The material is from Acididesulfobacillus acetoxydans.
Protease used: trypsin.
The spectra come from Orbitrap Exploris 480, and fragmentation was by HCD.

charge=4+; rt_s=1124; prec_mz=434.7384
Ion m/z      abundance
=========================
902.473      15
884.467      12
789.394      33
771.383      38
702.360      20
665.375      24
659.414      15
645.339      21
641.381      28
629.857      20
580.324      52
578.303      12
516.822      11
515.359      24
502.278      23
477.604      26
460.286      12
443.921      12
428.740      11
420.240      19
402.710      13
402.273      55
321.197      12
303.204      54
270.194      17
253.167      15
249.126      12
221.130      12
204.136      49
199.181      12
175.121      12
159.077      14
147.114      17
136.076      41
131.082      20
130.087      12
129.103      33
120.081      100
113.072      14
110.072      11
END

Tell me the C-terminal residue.
Arginine (R)

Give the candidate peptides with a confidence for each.
1. GTFTAVGVKAPGFGDRR (0.99)

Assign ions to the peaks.
Imm-F = 120.081 | a_2 = 131.082 | b_2 = 159.077 | y_1 = 175.121 | y_7++ = 402.710 | y_12+++ = 420.240 | y_13+++ = 443.921 | y_14+++ = 477.604 | y_9++ = 502.278 | y_11++ = 580.324 | y_12++ = 629.857 | y_13++ = 665.375
Further peaks fit a co-eluting peptide: LRYPDGSLVVGK/3 at m/z 435.25, with y_1 = 147.114 | y_2 = 204.136 | b_2 = 270.194 | y_3 = 303.204 | y_4 = 402.273 | y_5 = 515.359 | b_5 = 645.339 | y_7 = 659.414 | b_6 = 702.360 | b_7 = 789.394 | b_8 = 902.473